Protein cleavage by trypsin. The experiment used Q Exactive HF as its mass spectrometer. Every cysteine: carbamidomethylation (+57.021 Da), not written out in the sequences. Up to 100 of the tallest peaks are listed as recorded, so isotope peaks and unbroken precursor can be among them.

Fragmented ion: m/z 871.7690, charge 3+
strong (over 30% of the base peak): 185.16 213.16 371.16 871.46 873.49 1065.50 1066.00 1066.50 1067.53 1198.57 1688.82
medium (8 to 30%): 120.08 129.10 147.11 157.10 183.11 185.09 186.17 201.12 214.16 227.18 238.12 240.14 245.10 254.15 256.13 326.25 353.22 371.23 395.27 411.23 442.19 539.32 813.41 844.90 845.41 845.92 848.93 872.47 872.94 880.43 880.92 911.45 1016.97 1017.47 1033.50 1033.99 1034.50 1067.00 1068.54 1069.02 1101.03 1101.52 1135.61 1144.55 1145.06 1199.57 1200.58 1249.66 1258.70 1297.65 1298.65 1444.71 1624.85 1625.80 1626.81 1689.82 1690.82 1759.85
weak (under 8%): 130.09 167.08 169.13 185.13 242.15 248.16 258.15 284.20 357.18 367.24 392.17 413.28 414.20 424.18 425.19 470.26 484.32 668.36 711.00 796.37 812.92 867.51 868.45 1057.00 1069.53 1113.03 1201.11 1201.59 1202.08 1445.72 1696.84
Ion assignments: 147.11 [y1 +K], 248.16 [y2 +T], 411.23 [y3 +Y], 539.32 [y4 +K], 668.36 [y5 +E], 911.45 [y7 +NE], 1067.53 [y9 +GV], 1198.57 [y10 +M], 1297.65 [y11 +V], 1444.71 [y12 +F], 796.37 [y13^2+ +M(+15.99)], 1688.82 [y14 +P], 844.90 [y14^2+], 1759.85 [y15 +A], 880.43 [y15^2+], 1016.97 [y18^2+ +SAD], 1065.50 [y19^2+ +P], 1101.03 [y20^2+ +A], 1144.55 [y21^2+ +S], 213.16 [b2 +VI], 326.25 [b3 +I], 413.28 [b4 +S], 484.32 [b5 +A], 129.10 [y1-H2O], 130.09 [y1-NH3], 1033.50 [y19-CH4SO^2+], 1057.00 [y19-NH3^2+], 1069.02 [y20-CH4SO^2+], 395.27 [b4-H2O], 185.16 [a2], 157.10 [int. GV], 167.08 [int. PS-H2O], 183.11 [int. IS-H2O], 185.09 [int. PS], 201.12 [int. IS], 227.18 [int. II], 238.12 [int. SAP-H2O], 240.14 [int. EK-H2O], 245.10 [int. PM(+15.99)], 256.13 [int. SAP], 258.15 [int. EK], 371.16 [int. PSAD], 392.17 [int. PM(+15.99)F], 442.19 [int. PSADA], 120.08 [Imm-F], 186.17 [a2 isotope], 214.16 [b2 isotope], 845.41 [y14^2+ isotope], 1017.47 [y18^2+ isotope], 1033.99 [y19-CH4SO^2+ isotope], 1034.50 [y19-CH4SO^2+ 2nd isotope], 1066.00 [y19^2+ isotope], 1066.50 [y19^2+ 2nd isotope], 1067.00 [y19^2+ 3rd isotope], 1068.54 [y9 isotope], 1101.52 [y20^2+ isotope], 1145.06 [y21^2+ isotope], 1199.57 [y10 isotope], 1200.58 [y10 2nd isotope], 1201.59 [y10 3rd isotope], 1298.65 [y11 isotope], 1445.72 [y12 isotope], 1689.82 [y14 isotope], 1690.82 [y14 2nd isotope]
Proposed sequence: VIISAPSADAPM(+15.99)FVMGVNEEKYTK (0.99)
Mass error: -0.6 ppm; Intensity explained: 71%; Protein match: Glyceraldehyde-3-phosphate dehydrogenase (GAPDH, A0A4Y5WRP7)